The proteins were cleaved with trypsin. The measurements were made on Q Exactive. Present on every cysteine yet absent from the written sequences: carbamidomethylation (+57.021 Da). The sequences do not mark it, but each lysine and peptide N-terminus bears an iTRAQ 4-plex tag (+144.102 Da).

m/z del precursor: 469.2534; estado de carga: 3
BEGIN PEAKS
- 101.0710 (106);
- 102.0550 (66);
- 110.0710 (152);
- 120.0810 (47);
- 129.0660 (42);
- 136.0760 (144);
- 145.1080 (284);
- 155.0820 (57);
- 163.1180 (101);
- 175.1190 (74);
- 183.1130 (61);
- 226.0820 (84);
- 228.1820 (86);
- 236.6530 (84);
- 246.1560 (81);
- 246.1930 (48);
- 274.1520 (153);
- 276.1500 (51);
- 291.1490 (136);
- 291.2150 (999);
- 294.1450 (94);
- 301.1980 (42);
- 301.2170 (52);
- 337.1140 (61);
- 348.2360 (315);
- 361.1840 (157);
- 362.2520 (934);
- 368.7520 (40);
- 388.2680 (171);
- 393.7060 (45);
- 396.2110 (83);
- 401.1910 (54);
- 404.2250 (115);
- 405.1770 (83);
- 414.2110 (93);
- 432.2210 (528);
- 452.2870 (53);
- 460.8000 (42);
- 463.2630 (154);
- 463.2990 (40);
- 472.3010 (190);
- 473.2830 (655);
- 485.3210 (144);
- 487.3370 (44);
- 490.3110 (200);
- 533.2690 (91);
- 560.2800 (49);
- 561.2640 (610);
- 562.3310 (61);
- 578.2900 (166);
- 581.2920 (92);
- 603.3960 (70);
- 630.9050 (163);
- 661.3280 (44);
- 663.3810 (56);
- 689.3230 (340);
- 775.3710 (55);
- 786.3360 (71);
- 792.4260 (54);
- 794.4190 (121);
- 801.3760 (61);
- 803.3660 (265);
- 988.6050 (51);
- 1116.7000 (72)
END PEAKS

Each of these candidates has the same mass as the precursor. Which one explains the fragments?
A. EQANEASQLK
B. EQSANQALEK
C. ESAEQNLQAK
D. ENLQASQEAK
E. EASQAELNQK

C fits best. Count the b and y ions that match: 2 for A, 3 for B, 10 for C, 3 for D and 4 for E.

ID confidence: 99%
Peak labels:
101.0710 Q immonium
102.0550 E immonium
145.1080 whole tag
246.1560 a1
274.1520 b1
291.2150 y1
361.1840 b2
362.2520 y2
404.2250 a3
414.2110 b3-H2O
432.2210 b3
472.3010 y3-H2O
473.2830 y3-NH3
490.3110 y3
533.2690 a4
561.2640 b4
603.3960 y4
661.3280 a5
689.3230 b5
775.3710 a6
786.3360 b6-NH3
803.3660 b6